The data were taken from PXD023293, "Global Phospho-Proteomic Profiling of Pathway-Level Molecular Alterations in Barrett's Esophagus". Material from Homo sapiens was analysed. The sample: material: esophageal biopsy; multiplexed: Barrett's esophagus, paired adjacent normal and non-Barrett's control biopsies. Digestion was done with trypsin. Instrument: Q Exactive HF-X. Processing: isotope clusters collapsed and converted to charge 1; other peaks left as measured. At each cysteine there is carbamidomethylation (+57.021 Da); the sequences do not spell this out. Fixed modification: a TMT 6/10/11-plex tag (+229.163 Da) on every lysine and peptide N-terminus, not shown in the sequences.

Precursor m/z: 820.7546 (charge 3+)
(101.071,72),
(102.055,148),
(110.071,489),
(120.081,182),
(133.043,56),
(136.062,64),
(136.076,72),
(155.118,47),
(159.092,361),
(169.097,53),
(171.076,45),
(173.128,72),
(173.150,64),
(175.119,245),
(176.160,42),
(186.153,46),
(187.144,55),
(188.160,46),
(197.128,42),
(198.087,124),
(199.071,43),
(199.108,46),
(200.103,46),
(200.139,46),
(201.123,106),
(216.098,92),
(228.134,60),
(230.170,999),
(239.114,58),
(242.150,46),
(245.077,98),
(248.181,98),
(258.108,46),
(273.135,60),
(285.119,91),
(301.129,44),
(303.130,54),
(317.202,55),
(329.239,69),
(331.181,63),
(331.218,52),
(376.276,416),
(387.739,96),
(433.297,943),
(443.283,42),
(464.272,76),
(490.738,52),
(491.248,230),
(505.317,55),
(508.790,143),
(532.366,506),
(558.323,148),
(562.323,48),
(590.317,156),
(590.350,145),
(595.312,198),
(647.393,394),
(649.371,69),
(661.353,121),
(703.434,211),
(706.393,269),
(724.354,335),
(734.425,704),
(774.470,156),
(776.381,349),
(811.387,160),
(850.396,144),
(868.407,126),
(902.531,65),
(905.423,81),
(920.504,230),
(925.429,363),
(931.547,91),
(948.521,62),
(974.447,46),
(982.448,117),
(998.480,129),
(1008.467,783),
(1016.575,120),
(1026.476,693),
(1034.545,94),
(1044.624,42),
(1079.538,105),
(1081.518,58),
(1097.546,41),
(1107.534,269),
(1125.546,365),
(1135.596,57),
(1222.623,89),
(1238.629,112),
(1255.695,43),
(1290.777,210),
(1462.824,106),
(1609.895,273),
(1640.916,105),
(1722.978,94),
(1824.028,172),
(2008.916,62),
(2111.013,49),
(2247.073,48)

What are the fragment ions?
376.28: y1+, 433.30: y2+, 532.37: y3+, 647.39: y4+, 734.43: y5+, 920.50: y6+, 1034.55: y7+, 1135.60: y8+, 1222.62: y9+, 317.20: b1+, 464.27: b2+, 595.31: b3+, 724.35: b4+, 811.39: b5+, 868.41: b6+, 925.43: b7+, 1026.48: b8+, 1125.55: b9+, 1238.63: b10+, 850.40: b6-H2O+, 1008.47: b8-H2O+, 1107.53: b9-H2O+, 998.48: a8+, 1097.55: a9+, 173.13: int TV-CO, 198.09: int TN-H2O, 201.12: int TV, 216.10: int TN, 273.14: int NW-CO, 285.12: int STN-H2O, 301.13: int NW, 303.13: int STN, 102.06: imm(E), 120.08: imm(F), 159.09: imm(W), 230.17: intact tag

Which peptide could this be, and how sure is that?
SFMESGGTVLSTNWSDVGK
Estimated confidence: confident, 99%
Runners-up: none

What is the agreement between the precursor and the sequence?
By calculation the m/z is 820.7542, which means an error of +0.5 ppm.

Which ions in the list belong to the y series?
y1, y2, y3, y4, y5, y6, y7, y8 and y9.